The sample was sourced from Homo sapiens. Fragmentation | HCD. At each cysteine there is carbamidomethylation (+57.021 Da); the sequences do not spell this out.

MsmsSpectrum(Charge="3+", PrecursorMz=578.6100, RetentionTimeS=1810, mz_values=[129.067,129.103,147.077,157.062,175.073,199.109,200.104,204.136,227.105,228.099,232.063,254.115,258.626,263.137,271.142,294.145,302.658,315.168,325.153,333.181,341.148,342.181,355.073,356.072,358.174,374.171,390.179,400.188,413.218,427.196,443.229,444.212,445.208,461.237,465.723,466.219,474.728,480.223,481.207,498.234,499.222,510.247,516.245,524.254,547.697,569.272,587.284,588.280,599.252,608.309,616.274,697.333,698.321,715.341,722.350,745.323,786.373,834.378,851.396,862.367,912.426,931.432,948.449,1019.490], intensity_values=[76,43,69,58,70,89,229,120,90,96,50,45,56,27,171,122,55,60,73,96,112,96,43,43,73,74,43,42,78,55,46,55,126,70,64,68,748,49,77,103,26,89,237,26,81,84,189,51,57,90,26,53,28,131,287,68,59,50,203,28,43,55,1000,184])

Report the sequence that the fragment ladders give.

Precursor at m/z 578.6100 and 3+, hence neutral mass 1732.808 Da.

y ladder, starting at 19.018 for water plus a proton, read from the C-terminus:
y2 204.136: +185.118 = perhaps G + K (order unknown)
y3 333.181: +129.045 = E
y4 461.237: +128.056 = Q
y5 608.309: +147.072 = F
y6 722.350: +114.041 = N
y7 851.396: +129.046 = E
y8 948.449: +97.053 = P
y9 1019.490: +71.041 = A
Last y -> MH+ (whole peptide): 714.33 = a stretch that the mass alone does not identify

The b-ion series, read from the N-terminus, with a start of 1.007 (one proton):
b2 175.073: +174.066 = perhaps S + S
b4 374.171: +199.098 = perhaps A + Q (order unknown)
b5 445.208: +71.037 = A
b6 516.245: +71.037 = A
b7 587.284: +71.039 = A
b8 715.341: +128.057 = Q
b9 786.373: +71.032 = A

From these steps alone: [gap 174.066][gap 199.098]AAAQAPENFQE[gap 185.118].

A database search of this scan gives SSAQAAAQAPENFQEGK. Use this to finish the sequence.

174.066: SS, 174.064 by calculation
199.098: AQ, 199.096 by calculation
185.118: GK, 185.116 by calculation
Its calculated mass is 1732.802 Da, and the precursor gives 1732.808.

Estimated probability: 99%
Fragment matches: 204.136 is y2, 333.181 is y3, 461.237 is y4, 608.309 is y5, 722.350 is y6, 851.396 is y7, 948.449 is y8, 474.728 is y8(2+), 1019.490 is y9, 510.247 is y9(2+), 175.073 is b2, 374.171 is b4, 445.208 is b5, 516.245 is b6, 587.284 is b7, 715.341 is b8, 786.373 is b9, 129.103 is y1-18, 315.168 is y3-18, 443.229 is y4-18, 444.212 is y4-17, 834.378 is y7-17, 931.432 is y8-17, 465.723 is y8-18(2+), 466.219 is y8-17(2+), 157.062 is b2-18, 228.099 is b3-18, 427.196 is b5-18, 498.234 is b6-18, 499.222 is b6-17, 569.272 is b7-18, 697.333 is b8-18, 698.321 is b8-17, 147.077 is a2, 199.109 is int(PE-28), 200.104 is int(AQ), 227.105 is int(PE), 271.142 is int(AQA), 341.148 is int(PEN), 342.181 is int(AQAA), 358.174 is int(SAQA), 390.179 is int(NFQ), 616.274 is int(PENFQ), 745.323 is int(PENFQE)